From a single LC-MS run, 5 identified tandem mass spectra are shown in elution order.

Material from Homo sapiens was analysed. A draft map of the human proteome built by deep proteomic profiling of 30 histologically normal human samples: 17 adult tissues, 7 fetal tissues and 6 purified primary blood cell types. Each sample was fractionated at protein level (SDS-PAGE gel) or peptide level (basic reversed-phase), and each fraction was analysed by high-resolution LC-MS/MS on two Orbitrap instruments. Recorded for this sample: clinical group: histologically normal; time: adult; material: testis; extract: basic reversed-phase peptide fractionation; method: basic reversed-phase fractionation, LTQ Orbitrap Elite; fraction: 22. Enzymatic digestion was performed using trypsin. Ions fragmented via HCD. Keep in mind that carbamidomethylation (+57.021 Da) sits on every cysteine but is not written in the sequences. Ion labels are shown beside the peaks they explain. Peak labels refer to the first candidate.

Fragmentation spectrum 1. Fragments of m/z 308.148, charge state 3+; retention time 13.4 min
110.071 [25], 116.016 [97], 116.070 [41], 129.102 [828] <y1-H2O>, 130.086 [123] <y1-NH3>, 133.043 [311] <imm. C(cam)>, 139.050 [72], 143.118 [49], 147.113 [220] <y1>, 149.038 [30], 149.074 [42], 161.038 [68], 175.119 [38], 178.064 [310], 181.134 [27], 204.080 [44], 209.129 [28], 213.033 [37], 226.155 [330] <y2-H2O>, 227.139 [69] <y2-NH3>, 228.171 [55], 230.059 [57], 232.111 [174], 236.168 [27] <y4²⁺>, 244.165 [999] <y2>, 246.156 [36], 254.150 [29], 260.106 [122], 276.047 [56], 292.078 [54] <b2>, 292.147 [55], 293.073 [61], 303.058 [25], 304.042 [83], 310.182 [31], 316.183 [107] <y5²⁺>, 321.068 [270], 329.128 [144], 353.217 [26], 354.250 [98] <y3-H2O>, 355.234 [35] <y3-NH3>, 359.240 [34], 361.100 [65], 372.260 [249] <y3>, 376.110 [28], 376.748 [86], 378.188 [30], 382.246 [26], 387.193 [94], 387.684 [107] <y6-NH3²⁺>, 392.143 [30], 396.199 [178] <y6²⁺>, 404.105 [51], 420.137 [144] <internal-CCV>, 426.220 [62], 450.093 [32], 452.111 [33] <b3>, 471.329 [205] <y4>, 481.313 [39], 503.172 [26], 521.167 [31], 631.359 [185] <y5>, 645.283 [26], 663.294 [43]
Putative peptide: MCCVKPK
Probability: 99%

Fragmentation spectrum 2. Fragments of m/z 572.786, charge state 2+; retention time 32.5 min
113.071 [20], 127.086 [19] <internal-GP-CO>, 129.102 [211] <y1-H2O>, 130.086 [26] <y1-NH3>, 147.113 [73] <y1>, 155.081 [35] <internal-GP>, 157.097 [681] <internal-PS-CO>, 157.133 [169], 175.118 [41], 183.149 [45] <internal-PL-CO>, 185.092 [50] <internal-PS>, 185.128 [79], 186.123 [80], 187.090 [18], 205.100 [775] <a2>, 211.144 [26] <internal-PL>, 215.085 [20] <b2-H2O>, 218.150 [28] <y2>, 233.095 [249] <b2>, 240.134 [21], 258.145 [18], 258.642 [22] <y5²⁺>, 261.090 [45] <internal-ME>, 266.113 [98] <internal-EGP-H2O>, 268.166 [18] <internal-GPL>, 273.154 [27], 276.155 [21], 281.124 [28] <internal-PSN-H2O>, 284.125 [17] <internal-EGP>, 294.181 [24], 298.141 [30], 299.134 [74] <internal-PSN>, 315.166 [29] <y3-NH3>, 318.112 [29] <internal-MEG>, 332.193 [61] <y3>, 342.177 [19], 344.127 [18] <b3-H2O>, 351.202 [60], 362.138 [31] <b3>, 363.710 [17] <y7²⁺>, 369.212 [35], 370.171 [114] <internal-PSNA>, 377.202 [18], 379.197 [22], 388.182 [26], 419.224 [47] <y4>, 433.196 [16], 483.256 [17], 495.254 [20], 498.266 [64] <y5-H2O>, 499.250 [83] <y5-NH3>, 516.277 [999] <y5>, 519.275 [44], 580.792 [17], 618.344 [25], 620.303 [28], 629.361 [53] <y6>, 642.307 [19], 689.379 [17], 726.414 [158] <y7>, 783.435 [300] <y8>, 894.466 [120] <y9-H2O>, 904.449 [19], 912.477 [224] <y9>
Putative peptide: TMEGPLPSNAK
Probability: 99%

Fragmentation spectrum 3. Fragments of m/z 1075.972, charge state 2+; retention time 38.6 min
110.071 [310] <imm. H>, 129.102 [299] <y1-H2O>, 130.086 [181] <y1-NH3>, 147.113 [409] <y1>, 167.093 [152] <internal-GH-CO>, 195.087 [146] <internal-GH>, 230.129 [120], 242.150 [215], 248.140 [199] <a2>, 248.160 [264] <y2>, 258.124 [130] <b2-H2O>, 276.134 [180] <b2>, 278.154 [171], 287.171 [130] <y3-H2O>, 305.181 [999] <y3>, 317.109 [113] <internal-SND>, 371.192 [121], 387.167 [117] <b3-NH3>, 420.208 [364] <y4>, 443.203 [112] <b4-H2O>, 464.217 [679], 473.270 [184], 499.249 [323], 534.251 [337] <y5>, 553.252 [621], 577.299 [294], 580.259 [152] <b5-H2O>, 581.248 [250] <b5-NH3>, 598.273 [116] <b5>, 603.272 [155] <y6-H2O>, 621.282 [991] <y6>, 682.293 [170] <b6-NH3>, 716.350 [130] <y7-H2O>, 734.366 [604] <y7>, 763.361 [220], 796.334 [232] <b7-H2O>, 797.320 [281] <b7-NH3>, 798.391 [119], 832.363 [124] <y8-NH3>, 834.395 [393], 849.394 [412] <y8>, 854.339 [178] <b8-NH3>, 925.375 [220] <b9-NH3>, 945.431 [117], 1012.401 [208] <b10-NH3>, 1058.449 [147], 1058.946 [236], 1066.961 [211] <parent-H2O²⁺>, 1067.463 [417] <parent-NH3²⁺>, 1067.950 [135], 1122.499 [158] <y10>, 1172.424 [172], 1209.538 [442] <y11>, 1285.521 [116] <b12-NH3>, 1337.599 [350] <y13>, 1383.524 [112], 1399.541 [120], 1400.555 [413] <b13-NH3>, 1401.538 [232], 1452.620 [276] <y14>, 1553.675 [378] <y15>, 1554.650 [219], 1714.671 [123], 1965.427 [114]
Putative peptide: QFQGHTDGASCIDISNDGTK
Probability: 99%

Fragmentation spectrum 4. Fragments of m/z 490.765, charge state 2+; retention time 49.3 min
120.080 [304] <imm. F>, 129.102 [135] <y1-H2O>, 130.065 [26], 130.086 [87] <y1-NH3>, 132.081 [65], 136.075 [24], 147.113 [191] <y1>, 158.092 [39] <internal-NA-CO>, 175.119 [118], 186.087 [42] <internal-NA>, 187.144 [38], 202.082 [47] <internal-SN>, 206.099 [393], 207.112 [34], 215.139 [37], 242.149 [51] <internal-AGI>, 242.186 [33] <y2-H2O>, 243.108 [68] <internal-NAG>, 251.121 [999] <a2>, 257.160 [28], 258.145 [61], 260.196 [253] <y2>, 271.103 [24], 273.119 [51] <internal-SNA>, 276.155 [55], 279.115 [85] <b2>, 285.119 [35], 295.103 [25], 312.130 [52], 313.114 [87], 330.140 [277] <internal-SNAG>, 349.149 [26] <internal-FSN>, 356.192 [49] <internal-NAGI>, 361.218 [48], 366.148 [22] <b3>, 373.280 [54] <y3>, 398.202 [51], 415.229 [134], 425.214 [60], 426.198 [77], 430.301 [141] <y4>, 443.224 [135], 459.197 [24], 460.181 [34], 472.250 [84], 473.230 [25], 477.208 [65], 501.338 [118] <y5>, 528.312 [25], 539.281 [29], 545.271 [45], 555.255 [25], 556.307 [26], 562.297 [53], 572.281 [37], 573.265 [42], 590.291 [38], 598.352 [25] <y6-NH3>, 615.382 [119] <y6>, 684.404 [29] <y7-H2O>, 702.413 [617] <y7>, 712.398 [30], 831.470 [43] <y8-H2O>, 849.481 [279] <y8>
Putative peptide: MFSNAGILK
Probability: 99%

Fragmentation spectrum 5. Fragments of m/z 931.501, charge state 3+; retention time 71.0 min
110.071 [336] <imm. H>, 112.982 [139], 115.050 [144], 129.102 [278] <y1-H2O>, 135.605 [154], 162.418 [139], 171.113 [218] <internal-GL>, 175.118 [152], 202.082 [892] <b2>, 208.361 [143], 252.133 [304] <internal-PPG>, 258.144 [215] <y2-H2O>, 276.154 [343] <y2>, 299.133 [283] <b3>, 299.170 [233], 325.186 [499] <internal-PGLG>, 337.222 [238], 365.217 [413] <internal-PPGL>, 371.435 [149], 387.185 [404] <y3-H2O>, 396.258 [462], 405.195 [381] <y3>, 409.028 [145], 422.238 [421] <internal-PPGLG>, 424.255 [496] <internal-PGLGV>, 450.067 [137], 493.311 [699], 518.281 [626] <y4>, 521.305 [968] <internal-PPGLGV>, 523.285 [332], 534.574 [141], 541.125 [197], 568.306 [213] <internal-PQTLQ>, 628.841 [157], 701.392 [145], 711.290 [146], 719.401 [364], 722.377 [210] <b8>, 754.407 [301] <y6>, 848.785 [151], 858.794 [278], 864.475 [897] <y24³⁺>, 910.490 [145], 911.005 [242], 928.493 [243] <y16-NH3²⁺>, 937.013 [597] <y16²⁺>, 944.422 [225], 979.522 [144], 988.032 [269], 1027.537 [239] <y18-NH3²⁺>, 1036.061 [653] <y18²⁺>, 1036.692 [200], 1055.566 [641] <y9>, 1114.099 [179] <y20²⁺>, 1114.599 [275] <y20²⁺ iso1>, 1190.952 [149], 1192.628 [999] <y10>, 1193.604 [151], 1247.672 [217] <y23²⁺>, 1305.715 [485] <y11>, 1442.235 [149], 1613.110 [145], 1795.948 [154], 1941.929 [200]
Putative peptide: SNPPGLGVPTPQTLQLHSLTHVIEEK
Probability: 90%